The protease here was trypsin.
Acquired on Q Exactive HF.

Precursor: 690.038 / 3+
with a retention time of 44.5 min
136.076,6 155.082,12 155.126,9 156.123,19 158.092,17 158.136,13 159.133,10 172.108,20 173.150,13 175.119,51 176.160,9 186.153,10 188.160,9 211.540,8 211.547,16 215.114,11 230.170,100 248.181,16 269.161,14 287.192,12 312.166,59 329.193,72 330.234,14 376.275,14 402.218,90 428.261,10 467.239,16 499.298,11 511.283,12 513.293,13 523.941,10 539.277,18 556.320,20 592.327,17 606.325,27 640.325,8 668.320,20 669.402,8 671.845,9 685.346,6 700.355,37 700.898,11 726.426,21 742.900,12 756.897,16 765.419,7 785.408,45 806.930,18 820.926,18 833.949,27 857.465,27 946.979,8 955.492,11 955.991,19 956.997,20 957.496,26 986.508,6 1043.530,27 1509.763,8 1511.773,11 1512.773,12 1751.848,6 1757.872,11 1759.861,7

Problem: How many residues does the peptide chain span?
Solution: Its length is 16 residues.

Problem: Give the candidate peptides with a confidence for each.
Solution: (+229.16)-GDHEK(+229.16)GEMGLGAVPGR, probability 99%

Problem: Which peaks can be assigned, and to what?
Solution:
int. PG	155.082
y1-NH3	158.092
y1	175.119
y2-NH3	215.114
intact tag	230.170
b1	287.192
y3-NH3	312.166
y3	329.193
b2	402.218
y4	428.261
y5	499.298
a3	511.283
b5^2	513.293
b3	539.277
y6	556.320
b7^2	606.325
a4	640.325
b4	668.320
y7	669.402
b8^2	671.845
b9^2	700.355
y12^2	700.898
y8	726.426
b10^2	756.897
y13^2	765.419
b11^2	785.408
b12^2	820.926
y14^2	833.949
y9	857.465
y10	986.508
y11	1043.530

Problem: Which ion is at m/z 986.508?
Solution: The ion y10 gives the peak at m/z 986.508; it corresponds to the last 10 residues (EMGLGAVPGR), charge 1+.

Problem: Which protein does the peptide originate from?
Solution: Putative hydroxypyruvate isomerase (Hyi, Q8R1F5), residues 67 to 82.

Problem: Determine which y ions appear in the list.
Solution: y1, y3, y4, y5, y6, y7, y8, y9, y10, y11, y12, y13 and y14.